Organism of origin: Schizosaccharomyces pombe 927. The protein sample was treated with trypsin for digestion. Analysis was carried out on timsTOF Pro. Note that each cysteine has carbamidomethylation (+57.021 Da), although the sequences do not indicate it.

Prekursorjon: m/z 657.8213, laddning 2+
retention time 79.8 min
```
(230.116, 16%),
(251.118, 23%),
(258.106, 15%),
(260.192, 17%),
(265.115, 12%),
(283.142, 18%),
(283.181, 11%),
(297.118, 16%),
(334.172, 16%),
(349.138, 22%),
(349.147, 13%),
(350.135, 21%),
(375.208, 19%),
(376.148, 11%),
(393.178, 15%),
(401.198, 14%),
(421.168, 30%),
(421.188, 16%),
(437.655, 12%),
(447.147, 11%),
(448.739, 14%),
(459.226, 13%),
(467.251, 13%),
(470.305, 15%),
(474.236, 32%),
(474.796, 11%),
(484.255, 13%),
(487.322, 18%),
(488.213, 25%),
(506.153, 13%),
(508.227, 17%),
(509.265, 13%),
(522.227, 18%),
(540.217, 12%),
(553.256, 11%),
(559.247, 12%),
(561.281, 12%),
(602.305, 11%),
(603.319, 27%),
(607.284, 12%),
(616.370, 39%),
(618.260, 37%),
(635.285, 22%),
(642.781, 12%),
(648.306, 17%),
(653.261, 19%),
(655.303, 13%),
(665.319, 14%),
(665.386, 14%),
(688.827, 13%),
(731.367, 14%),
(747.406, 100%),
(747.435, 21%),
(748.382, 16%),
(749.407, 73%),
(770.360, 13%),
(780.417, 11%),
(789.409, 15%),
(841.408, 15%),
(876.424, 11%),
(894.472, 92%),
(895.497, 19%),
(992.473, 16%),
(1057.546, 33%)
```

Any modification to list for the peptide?
No modifications to list.

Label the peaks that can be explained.
230.12  a3
258.11  b3
260.19  y2
350.14  internal-GEY
393.18  a4
421.17  b4
470.31  y4-17
487.32  y4
488.21  internal-MENL
616.37  y5
747.41  y6
894.47  y7
1057.55  y8

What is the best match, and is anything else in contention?
AGEYFMENLIK, confident, 99%

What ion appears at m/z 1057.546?
Peak m/z 1057.546 -> y8: the last 8 residues (YFMENLIK), charge 1+.

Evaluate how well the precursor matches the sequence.
Taking 657.8236 as the calculated m/z, the error equals -3.4 ppm.

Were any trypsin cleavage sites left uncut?
Missed sites: 0.

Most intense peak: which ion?
Ion y6 is the peak at m/z 747.406: the last 6 residues (MENLIK), charge 1+.